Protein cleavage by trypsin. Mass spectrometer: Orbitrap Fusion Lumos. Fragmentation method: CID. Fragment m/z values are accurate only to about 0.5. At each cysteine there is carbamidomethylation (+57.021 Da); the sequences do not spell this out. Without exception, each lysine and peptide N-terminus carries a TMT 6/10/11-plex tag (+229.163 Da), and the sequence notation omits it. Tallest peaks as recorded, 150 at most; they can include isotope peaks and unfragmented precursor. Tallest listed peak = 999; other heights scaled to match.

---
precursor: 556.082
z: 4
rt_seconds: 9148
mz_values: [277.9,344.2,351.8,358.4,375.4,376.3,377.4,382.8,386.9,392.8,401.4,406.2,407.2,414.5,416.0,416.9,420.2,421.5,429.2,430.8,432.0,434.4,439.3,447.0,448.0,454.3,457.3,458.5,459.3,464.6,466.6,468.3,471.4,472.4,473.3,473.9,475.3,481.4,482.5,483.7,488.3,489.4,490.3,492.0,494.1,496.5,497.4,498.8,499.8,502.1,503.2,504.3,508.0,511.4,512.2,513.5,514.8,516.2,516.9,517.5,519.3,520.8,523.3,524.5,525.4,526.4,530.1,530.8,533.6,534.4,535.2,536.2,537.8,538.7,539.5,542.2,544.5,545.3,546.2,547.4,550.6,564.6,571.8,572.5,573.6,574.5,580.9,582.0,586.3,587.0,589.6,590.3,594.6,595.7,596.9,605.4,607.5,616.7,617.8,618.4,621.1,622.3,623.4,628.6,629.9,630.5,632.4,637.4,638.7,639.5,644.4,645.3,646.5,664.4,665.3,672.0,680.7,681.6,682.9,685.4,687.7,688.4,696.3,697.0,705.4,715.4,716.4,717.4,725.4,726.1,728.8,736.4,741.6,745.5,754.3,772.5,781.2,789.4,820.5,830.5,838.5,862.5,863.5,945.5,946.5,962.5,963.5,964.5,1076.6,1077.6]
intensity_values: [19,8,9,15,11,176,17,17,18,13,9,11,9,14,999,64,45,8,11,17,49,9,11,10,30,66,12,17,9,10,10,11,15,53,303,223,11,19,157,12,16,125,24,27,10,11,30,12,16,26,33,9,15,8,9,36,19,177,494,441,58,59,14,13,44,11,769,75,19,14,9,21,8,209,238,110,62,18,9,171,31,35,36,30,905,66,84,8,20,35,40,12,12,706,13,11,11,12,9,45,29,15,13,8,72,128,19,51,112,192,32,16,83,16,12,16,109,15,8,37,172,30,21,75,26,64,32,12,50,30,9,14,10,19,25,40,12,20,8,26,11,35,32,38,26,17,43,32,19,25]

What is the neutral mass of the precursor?
Subtract 1.00728 from the m/z and multiply the result by 4: 2220.299 Da.

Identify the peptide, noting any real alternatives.
EVGEAFTILSDPKK - 99%

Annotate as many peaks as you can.
  376.3 y1
  830.5 y3
  416.0 y3^2
  516.9 y5^2
  573.6 y6^2
  680.7 y8^2
  644.4 b4
  715.4 b5
  862.5 b6
  963.5 b7
  482.5 b7^2
  538.7 b8^2
  595.7 b9^2
  638.7 b10^2
  530.1 b8-H2O^2
  473.3 b7-H2O^2 or y4^2
  377.4 y1 M+1
  645.3 b4 M+1
  716.4 b5 M+1
  964.5 b7 M+1

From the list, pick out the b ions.
b4, b5, b6, b7, b8, b9 and b10.

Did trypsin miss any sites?
Missed sites: 1, after K13.